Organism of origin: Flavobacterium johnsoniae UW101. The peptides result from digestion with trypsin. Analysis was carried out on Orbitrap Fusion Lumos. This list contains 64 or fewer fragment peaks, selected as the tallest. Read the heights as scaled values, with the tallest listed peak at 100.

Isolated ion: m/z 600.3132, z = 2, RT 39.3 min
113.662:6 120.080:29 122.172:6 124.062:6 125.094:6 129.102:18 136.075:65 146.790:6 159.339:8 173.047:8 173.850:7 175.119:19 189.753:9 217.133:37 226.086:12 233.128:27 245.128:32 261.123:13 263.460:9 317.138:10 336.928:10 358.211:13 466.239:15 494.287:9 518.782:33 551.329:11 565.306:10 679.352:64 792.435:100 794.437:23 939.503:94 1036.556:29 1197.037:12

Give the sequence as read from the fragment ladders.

Precursor m/z = 600.3132, charge = 2+, neutral mass = 1198.612 Da.

The y series goes from the C-terminus, and its starting value is water plus a proton (19.018):
y1 175.119: +156.101 = R
y3 466.239: +291.120 = tentatively Q + Y, order unknown
y4 565.306: +99.067 = V
y5 679.352: +114.046 = N
y6 792.435: +113.083 = L/I
y7 939.503: +147.068 = F
y8 1036.556: +97.053 = P
From the last y ion up to MH+: 163.06 = Y

Partial sequence: YPFLNV[291.120 Da]R. Any L could be I.

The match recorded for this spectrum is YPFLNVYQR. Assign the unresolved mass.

YQ weighs 291.122, for the gap of 291.120.
Its calculated mass is 1198.613 Da, and the precursor gives 1198.612.

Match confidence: firm, 99%
What each peak is: imm F = 120.080, imm Y = 136.075, y1+ = 175.119, int. PF-CO = 217.133, a2+ = 233.128, int. PF = 245.128, b2+ = 261.123, int. PFL = 358.211, y3+ = 466.239, y8++ = 518.782, y4+ = 565.306, y5+ = 679.352, y6+ = 792.435, y7+ = 939.503, y8+ = 1036.556